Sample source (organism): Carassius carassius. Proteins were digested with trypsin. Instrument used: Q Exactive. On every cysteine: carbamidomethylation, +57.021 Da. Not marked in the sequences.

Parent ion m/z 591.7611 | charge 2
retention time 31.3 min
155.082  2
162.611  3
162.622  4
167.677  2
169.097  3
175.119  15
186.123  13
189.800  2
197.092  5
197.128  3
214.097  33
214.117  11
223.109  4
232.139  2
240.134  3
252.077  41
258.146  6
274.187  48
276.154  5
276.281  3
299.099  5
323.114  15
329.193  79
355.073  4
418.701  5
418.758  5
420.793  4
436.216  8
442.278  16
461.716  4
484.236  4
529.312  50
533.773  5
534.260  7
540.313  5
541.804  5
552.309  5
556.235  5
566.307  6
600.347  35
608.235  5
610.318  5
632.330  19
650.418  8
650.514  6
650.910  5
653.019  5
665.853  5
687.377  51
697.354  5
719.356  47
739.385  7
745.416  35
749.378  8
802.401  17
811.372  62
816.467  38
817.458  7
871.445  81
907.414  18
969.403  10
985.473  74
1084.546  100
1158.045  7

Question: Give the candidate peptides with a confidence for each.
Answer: VNS(ph)DSASLPGR, 0.99

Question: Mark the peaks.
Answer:
ion	m/z
y1	175.12
y2	232.14
y3	329.19
y4	442.28
y5	529.31
y6	600.35
y7	687.38
y8	802.40
y9	969.40
b2	214.12
y9-H3PO4++	436.22
y10-H3PO4	985.47
b2-NH3	197.09
b6-H3PO4	556.24
a2	186.12

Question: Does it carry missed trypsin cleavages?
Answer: Zero missed sites.

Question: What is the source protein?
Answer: SLIT-ROBO Rho GTPase-activating protein 3-like isoform X1 (LOC113069112, A0A6P6MNA3, Carassius auratus), residues 809 to 819; the same sequence is also encoded elsewhere (other genes: 1).